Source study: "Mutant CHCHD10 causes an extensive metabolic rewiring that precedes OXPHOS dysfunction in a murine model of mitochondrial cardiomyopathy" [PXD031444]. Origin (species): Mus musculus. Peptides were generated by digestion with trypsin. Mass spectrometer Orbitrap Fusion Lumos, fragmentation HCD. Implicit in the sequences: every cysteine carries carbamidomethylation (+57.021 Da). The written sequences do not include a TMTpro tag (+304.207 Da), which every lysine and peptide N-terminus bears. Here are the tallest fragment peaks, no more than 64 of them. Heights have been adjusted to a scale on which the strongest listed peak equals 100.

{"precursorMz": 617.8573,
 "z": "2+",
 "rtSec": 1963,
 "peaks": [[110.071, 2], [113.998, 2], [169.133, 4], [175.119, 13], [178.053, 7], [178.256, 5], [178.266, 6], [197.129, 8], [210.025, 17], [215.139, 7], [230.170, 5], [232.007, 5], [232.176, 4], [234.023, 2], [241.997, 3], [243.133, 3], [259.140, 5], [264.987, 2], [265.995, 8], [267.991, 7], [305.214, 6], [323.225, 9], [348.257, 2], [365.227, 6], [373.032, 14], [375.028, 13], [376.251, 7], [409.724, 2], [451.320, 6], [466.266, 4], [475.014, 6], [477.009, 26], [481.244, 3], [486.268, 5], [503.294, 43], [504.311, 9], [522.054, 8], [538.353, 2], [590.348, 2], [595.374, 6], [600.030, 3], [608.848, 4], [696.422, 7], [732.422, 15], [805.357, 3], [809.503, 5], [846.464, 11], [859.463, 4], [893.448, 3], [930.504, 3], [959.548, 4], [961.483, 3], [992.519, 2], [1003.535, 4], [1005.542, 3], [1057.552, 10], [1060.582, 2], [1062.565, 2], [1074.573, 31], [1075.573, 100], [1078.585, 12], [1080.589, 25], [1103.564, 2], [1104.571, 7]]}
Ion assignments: y1 = 175.119; y4 = 503.294; y7 = 859.463; b1 = 376.251; b2 = 504.311; b4 = 732.422; b5 = 846.464; b6 = 959.548; y2-NH3 = 259.140; y4-NH3 = 486.268; a1 = 348.257; precursor-H2O^2 = 608.848; intact tag = 305.214
First choice: AQIDNLTR
Match probability: 99%
PTMs: only the fixed ones; Molecular formula: C46[13C]7H92N14[15N]2O17; Monoisotopic mass: 1233.7002 Da; Explained intensity: 23%; Cleavages seen: 6 of 7; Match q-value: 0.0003; Taxon: Mus musculus; Observed mass: 1233.700 Da